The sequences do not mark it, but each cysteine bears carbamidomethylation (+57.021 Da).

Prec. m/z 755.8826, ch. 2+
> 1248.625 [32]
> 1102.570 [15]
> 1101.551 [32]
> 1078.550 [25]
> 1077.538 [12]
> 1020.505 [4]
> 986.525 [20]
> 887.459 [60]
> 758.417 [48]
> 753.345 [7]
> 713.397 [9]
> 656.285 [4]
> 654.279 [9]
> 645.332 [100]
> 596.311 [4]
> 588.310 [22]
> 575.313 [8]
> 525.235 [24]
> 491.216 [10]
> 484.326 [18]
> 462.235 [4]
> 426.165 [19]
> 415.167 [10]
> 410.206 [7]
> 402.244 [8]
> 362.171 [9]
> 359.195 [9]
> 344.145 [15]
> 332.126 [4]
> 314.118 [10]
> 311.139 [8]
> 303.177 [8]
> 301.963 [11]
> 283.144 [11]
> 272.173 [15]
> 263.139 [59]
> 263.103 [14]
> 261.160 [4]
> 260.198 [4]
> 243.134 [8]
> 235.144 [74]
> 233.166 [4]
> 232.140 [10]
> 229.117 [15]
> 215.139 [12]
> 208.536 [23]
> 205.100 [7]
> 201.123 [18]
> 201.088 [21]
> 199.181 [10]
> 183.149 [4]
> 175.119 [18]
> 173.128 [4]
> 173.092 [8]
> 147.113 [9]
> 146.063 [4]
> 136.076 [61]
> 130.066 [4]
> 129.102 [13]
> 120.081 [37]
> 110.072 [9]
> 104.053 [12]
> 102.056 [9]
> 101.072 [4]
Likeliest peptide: VYFDVEIGGEVAGR (very high)
Molecular formula: C68H103N17O22
Calculated monoisotopic mass: 1509.7464 Da
Matched intensity: 71%
Backbone bonds with an ion: 11 of 13
Peak identities:
> 1248.625 [32] "y12"
> 1102.570 [15] "?"
> 1101.551 [32] "y11"
> 1078.550 [25] "?"
> 1077.538 [12] "?"
> 1020.505 [4] "?"
> 986.525 [20] "y10"
> 887.459 [60] "y9"
> 758.417 [48] "y8"
> 753.345 [7] "b6"
> 713.397 [9] "?"
> 656.285 [4] "?"
> 654.279 [9] "?"
> 645.332 [100] "y7"
> 596.311 [4] "?"
> 588.310 [22] "y6"
> 575.313 [8] "?"
> 525.235 [24] "b4"
> 491.216 [10] "int. FDVE"
> 484.326 [18] "?"
> 462.235 [4] "?"
> 426.165 [19] "int. YFD"
> 415.167 [10] "?"
> 410.206 [7] "b3"
> 402.244 [8] "y4"
> 362.171 [9] "int. FDV"
> 359.195 [9] "?"
> 344.145 [15] "int. DVE"
> 332.126 [4] "?"
> 314.118 [10] "?"
> 311.139 [8] "int. YF"
> 303.177 [8] "y3"
> 301.963 [11] "?"
> 283.144 [11] "int. YF-CO"
> 272.173 [15] "?"
> 263.139 [59] "b2"
> 263.103 [14] "int. FD"
> 261.160 [4] "?"
> 260.198 [4] "?"
> 243.134 [8] "int. EI"
> 235.144 [74] "a2"
> 233.166 [4] "?"
> 232.140 [10] "y2"
> 229.117 [15] "int. VE"
> 215.139 [12] "int. EI-CO"
> 208.536 [23] "?"
> 205.100 [7] "?"
> 201.123 [18] "int. VE-CO"
> 201.088 [21] "?"
> 199.181 [10] "?"
> 183.149 [4] "?"
> 175.119 [18] "y1"
> 173.128 [4] "?"
> 173.092 [8] "?"
> 147.113 [9] "?"
> 146.063 [4] "?"
> 136.076 [61] "immonium Y"
> 130.066 [4] "?"
> 129.102 [13] "?"
> 120.081 [37] "immonium F"
> 110.072 [9] "?"
> 104.053 [12] "?"
> 102.056 [9] "immonium E"
> 101.072 [4] "?"

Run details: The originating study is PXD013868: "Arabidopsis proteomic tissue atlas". Biological source: Arabidopsis thaliana. Atlas of the proteome and phosphoproteome of 30 tissues of Arabidopsis thaliana Col-0, with protein complex profiling by size-exclusion chromatography in leaf, flower and root, and a seed protein chase experiment with cycloheximide or MG132 over 8 to 24 h. Each sample was deeply fractionated offline, so runs are fractions of samples. Experimental condition: strain: Columbia-0; genotype: wild type. The peptides result from digestion with trypsin. Mass spectrometer: Q Exactive HF. Fragmentation method: HCD.